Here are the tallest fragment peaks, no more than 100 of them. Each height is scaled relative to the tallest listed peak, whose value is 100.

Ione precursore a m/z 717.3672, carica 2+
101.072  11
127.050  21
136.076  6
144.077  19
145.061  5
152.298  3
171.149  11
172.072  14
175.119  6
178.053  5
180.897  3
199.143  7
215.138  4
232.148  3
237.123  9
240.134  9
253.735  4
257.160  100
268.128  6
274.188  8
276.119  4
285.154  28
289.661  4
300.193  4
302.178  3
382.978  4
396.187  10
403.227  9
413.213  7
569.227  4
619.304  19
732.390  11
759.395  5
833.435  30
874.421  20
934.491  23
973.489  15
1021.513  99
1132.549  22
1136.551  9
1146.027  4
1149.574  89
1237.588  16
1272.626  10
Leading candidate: (+57.02)-NLQSTTITDEVR - leaning
Observed mass: 1432.720 Da
Labelled peaks: a2 (257.160) | y9 (1021.513) | y10 (1149.574) | y7 (833.435) | b2 (285.154) | y8 (934.491) | y10-NH3 (1132.549) | a1 (144.077) | y5 (619.304) | b1 (172.072) | imm. Q (101.072) | y6 (732.390) | b3-NH3 (396.187) | y3 (403.227) | y2 (274.188) | b3 (413.213) | y1 (175.119) | b2-NH3 (268.128) | int TI (215.138)

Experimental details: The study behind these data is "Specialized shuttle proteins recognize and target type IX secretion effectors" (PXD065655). The sample derives from Flavobacterium johnsoniae. Sample conditions: strain: CJ1827 (streptomycin-resistant derivative of ATCC 17061); material: cell lysate; medium: Casitone Yeast Extract (CYE); extract: anti-GFP co-immunoprecipitation after DSSO cross-linking. The proteins were cleaved with trypsin. The experiment used Q Exactive Plus as its mass spectrometer. Peaks come from MaxQuant's processed lists, in which most multiply charged fragments are given as 1+.